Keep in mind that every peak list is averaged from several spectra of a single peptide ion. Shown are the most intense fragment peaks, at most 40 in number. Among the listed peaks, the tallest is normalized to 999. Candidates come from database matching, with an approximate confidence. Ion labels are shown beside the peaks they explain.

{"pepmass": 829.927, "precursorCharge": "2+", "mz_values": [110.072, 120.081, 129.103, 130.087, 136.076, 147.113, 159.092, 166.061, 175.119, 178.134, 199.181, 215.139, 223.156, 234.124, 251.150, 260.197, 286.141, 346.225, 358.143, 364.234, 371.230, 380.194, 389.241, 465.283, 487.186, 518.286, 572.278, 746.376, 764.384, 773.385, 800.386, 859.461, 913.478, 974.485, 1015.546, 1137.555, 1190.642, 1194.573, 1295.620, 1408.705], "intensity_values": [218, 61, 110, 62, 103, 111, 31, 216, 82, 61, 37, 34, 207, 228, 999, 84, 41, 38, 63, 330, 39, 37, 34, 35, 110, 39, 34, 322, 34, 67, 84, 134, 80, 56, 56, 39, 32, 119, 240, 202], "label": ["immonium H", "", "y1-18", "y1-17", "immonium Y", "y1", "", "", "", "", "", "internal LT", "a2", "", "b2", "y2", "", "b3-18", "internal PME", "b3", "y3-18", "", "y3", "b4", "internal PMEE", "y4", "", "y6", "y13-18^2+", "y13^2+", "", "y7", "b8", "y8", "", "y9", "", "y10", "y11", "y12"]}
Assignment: LHLTGYDLPMEELK (99%)
PTMs: none
Formula: C75H119N17O23S
Calculated monoisotopic mass: 1657.8385 Da
Bond coverage: 12 of 13
Protein: Transketolase 1 (tktA, P27302)
Protein positions: 75-88
Taxon: Escherichia coli
Residues the ladder does not order: P9-M10

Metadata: Sample origin: Escherichia coli. These are HCD spectra.